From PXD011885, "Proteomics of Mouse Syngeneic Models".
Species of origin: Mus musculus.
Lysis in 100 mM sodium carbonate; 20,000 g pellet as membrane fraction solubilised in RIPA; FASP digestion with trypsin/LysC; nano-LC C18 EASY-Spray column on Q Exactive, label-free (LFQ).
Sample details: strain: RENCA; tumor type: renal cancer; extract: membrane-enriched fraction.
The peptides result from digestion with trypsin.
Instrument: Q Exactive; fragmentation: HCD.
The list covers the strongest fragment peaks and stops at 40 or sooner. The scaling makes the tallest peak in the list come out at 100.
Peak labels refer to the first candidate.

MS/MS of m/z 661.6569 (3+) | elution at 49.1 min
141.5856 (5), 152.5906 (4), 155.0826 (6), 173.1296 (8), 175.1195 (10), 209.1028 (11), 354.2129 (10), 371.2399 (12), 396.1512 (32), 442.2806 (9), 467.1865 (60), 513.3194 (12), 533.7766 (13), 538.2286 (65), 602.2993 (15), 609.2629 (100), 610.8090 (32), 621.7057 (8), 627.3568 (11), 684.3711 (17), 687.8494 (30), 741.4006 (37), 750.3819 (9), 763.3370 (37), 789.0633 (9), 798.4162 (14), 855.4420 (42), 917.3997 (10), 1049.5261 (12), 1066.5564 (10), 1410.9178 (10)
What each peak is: 609.2629 = b_6; 538.2286 = b_5; 467.1865 = b_4; 855.4420 = y_11; 741.4006 = y_9; 763.3370 = b_8; 396.1512 = b_3; 610.8090 = y_15++; 687.8494 = y_17++; 684.3711 = y_8; 602.2993 = y_15-NH3++; 798.4162 = y_10; 533.7766 = y_13++; 371.2399 = y_3; 1049.5261 = y_13-NH3; 513.3194 = y_5; 209.1028 = int(HA); 627.3568 = y_7; 354.2129 = y_3-NH3; 1066.5564 = y_13; 175.1195 = y_1; 917.3997 = b_10; 750.3819 = y_19-NH3++; 442.2806 = y_4; 155.0826 = int(PG)
Shortlist:
1. (+42.01)-SEHAAAPGPGPNGGGGGGAAPVR	99%
Modified residues: acetylation on the N-terminus; Chemical formula: C82H127N29O29; Matched intensity: 93%; Bond coverage: 15 of 22; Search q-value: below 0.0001; Observed mass: 1981.949 Da; Order not fixed by the main ion series: S1-H3, P7-G8, P9-G10, P11-N12, P21-V22